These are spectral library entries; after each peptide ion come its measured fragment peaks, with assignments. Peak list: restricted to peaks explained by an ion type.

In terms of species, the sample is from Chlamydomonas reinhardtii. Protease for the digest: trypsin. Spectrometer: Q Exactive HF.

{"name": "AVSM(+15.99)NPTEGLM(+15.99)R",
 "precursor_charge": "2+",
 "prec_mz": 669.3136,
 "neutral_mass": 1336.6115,
 "mz_values": [143.118, 171.113, 217.064, 235.075, 240.134, 258.144, 349.118, 387.170, 405.181, 428.262, 492.261, 502.200, 557.305, 621.306, 658.353, 722.351, 755.405, 801.386, 819.403, 869.448, 933.446, 952.478, 1016.485, 1103.517, 1167.517],
 "intensity_values": [35, 25, 20, 64, 22, 26, 63, 28, 16, 62, 122, 25, 35, 65, 74, 123, 929, 80, 1000, 574, 479, 54, 99, 368, 107],
 "annotation": ["a2", "b2", "internal SM(+15.99)-H2O", "internal SM(+15.99)", "b3-H2O", "b3", "internal SM(+15.99)N", "b4-H2O", "b4", "y4-CH4SO", "y4", "b5-NH3", "y5-CH4SO", "y5", "y6-CH4SO", "y6", "y7-CH4SO", "y7-H2O", "y7", "y8-CH4SO", "y8", "b10-CH4SO", "y9-CH4SO", "y10-CH4SO", "y10"]}
Chance of being right: 99%

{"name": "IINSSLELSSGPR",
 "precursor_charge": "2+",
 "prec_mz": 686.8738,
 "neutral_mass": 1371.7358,
 "mz_values": [175.119, 199.180, 227.174, 243.134, 315.166, 338.205, 341.218, 356.218, 616.346, 745.389, 858.465, 945.492, 1032.526, 1129.556, 1146.568],
 "intensity_values": [18, 49, 19, 20, 27, 14, 30, 17, 57, 79, 114, 162, 161, 166, 1000],
 "annotation": ["y1", "a2", "b2", "internal LE", "internal INS", "internal LEL-H2O", "b3", "internal LEL", "y6", "y7", "y8", "y9", "y10", "y11-NH3", "y11"]}
Chance of being right: 99%

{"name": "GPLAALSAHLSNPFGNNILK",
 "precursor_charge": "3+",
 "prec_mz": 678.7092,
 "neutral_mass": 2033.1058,
 "mz_values": [155.081, 240.170, 250.153, 260.197, 268.165, 311.207, 339.202, 409.221, 530.235, 601.361, 643.319, 658.385, 756.391, 805.455, 902.506, 1016.556, 1103.581, 1216.665, 1353.740, 1695.925],
 "intensity_values": [217, 52, 35, 48, 101, 61, 86, 107, 65, 48, 73, 214, 84, 93, 1000, 370, 863, 660, 256, 245],
 "annotation": ["b2", "a3", "b3-H2O", "y2", "b3", "a4", "b4", "internal LSAH", "internal PFGNN", "y5", "internal PFGNNI", "y6", "y14++", "y7", "y8", "y9", "y10", "y11", "y12", "y16"]}
Chance of being right: 99%